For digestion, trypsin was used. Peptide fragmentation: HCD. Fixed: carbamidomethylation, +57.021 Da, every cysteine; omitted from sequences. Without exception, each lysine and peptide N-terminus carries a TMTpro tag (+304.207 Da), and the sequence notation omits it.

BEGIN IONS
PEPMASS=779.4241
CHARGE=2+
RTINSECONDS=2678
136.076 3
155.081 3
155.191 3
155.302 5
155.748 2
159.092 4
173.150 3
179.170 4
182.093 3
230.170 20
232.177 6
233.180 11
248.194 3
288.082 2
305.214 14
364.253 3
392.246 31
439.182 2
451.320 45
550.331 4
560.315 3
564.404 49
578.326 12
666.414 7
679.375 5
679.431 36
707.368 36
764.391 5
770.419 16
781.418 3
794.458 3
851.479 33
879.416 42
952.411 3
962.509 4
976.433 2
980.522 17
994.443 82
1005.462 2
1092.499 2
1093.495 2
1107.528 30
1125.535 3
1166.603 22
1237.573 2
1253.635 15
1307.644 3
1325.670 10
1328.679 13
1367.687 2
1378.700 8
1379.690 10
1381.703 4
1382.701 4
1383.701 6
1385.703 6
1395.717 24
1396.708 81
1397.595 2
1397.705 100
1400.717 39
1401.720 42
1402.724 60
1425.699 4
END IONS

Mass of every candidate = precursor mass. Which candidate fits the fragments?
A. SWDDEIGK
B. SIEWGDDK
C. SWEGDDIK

C, sequence SWEGDDIK. Matching the b and y ions to the spectrum gives 6 for A, 4 for B and 14 for C.

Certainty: very strong
Annotated peaks:
159.092: Imm-W
288.082: int(GDD)
305.214: tag ion
364.253: a1
392.246: b1
451.320: y1
550.331: a2
560.315: b2-H2O
564.404: y2
578.326: b2
679.375: a3
679.431: y3
707.368: b3
764.391: b4
770.419: parent-H2O^2
794.458: y4
851.479: y5
879.416: b5
962.509: y6-H2O
976.433: b6-H2O
980.522: y6
994.443: b6
1107.528: b7
1166.603: y7